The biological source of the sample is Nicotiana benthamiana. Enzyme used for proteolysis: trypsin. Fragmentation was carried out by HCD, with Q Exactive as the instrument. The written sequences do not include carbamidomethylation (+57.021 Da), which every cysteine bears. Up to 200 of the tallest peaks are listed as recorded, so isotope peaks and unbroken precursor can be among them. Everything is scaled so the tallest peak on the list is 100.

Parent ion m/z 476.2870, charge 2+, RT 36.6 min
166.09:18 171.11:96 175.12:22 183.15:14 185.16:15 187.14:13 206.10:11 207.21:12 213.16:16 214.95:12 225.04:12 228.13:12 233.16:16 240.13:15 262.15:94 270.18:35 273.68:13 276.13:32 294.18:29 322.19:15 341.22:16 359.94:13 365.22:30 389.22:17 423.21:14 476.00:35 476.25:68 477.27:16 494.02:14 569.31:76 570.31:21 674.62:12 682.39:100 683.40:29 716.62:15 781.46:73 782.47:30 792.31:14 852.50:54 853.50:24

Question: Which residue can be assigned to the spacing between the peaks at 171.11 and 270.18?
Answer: The residue mass of valine (V) is 99.07, which matches the gap of 99.07.

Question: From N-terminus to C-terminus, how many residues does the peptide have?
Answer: It contains 9 residues.

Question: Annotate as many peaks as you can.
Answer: 294.18: y2 | 365.22: y3 | 569.31: y5 | 682.39: y6 | 781.46: y7 | 852.50: y8 | 171.11: b2 | 270.18: b3 | 185.16: int. VL-28 | 213.16: int. VL | 276.13: int. GFA | 341.22: int. AVLG | 389.22: int. LGFA | 570.31: y5 13C | 683.40: y6 13C | 782.47: y7 13C | 853.50: y8 13C

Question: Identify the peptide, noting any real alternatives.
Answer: VAVLGFAFK
Confidence: very high

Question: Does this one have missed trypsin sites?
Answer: Missed sites: 0.

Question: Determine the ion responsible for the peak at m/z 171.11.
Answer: m/z 171.11 = b2; the first 2 residues (VA), charge 1+.